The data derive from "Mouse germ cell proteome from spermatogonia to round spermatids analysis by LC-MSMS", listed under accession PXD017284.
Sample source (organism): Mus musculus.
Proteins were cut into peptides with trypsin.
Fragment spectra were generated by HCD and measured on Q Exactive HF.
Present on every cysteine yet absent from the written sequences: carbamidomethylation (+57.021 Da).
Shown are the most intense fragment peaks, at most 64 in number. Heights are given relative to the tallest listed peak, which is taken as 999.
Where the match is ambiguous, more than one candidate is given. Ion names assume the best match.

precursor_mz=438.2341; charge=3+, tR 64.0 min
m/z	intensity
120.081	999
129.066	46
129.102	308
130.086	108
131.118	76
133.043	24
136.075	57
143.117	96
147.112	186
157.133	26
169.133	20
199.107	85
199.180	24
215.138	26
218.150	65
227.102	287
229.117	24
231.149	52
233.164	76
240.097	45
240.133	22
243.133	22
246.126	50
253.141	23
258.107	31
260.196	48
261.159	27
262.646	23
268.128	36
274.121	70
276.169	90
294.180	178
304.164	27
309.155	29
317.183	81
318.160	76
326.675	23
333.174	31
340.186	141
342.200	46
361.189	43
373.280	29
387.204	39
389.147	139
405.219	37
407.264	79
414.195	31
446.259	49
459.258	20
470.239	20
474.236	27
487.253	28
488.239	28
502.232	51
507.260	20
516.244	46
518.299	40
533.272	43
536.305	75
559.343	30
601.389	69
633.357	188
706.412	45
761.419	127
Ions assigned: y1 = 147.112, y2 = 294.180, y3 = 407.264, y4 = 536.305, y5 = 633.357, y5^2+ = 317.183, b2 = 276.169, b4 = 533.272, y1-H2O = 129.102, y1-NH3 = 130.086, y4-H2O = 518.299, b3-H2O = 387.204, b4-NH3 = 516.244, int. PE-CO = 199.107, int. EI-CO = 215.138, int. PE = 227.102, int. IF-CO = 233.164, int. EQ-H2O = 240.097, int. EI = 243.133, int. EQ = 258.107, int. IF = 261.159, int. PEI = 340.186, int. FPEI = 487.253, imm F = 120.081
Best candidate: FKEQFPEIFK
Match confidence: 99%
Alternative assignments: none
Molecular formula: C65H93N13O16
Theoretical neutral mass: 1311.6863 Da
Precursor error: -4.5 ppm
Share of listed intensity explained: 64%
Backbone bonds with an ion: 7 of 9
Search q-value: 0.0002
Protein match: MCG1035416 (mCG_1035416, A0ABJ3HKR0)
Residues: 140-149
Organism: Mus musculus
Measured neutral mass: 1311.680 Da
Order not shown by the fragments: F1-K2, E3-Q4
Probable second peptide in the scan: ICLDILK (2+, m/z 437.75): y2 = 260.196, b2 = 274.121, y3 = 373.280, b4 = 502.232, y5 = 601.389, y6 = 761.419